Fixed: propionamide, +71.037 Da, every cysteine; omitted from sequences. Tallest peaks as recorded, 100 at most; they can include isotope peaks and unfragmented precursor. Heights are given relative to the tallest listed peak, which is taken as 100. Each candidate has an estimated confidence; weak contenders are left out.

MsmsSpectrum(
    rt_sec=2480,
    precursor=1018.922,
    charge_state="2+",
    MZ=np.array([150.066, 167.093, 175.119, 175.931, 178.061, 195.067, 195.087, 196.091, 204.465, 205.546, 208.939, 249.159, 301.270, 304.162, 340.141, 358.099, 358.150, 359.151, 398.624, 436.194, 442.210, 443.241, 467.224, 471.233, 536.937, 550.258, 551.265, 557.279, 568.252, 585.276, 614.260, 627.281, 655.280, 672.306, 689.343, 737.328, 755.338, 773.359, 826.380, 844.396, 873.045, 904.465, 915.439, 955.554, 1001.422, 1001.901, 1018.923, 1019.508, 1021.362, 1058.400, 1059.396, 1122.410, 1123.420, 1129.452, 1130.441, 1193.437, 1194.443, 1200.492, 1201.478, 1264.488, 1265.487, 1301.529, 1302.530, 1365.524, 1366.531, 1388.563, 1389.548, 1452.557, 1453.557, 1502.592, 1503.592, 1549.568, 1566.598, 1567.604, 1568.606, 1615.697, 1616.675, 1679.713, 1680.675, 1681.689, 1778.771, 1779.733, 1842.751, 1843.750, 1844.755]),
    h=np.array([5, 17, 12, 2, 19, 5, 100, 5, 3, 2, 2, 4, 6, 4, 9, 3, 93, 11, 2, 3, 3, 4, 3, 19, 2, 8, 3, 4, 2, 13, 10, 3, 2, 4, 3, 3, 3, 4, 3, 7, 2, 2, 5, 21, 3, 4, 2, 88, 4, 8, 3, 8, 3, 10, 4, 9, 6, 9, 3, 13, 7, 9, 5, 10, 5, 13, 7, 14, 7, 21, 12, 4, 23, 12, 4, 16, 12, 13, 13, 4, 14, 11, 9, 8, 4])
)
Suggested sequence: GHYLNSTAATM(+31.99)EDM(+15.99)YER
Assignment confidence: 90%
Modified residues: dioxidation on M11 and oxidation on M14
Formula: C83H125N23O33S2
Neutral mass: 2035.829 Da
Order not fixed by the main ion series: G1-H2, M11-D13
Fragment matches: b2 (195.087) | b3 (358.150) | y13 (1566.598) | b4 (471.233) | a2 (167.093) | y14-CH4SO (1615.697) | y12 (1452.557) | y14 (1679.713) | y10 (1264.488) | y12-CH4SO (1388.563) | b5 (585.276) | y13 isotope (1567.604) | y1 (175.119) | b3 isotope (359.151) | y9-CH4SO (1129.452) | y4 (614.260) | y11 (1365.524) | b3-H2O (340.141) | y15 (1842.751) | y9 (1193.437) | y11-CH4SO (1301.529) | y4-CH4SO (550.258) | y15 isotope (1843.750) | y8 (1122.410) | y12 isotope (1453.557) | b8 (844.396) | y10 isotope (1265.487) | y9 isotope (1194.443) | b9 (915.439) | b2 isotope (196.091) | y11-CH4SO isotope (1302.530) | y11 isotope (1366.531) | y2 (304.162) | b7 (773.359) | a4 (443.241) | y13-NH3 (1549.568) | b6 (672.306) | a5 (557.279) | y13 2nd isotope (1568.606) | y15 2nd isotope (1844.755) | y7 (1021.362) | y8 isotope (1123.420) | b7-H2O (755.338) | b8-H2O (826.380) | y4-CH4SO isotope (551.265) | y3 (467.224) | parent++ (1018.923) | b6-NH3 (655.280) | b5-NH3 (568.252)

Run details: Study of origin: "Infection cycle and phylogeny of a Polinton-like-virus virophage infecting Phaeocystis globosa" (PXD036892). Sample details: method: Q Exactive HF. The peptides come from proteins digested with trypsin. The data were collected using HCD fragmentation.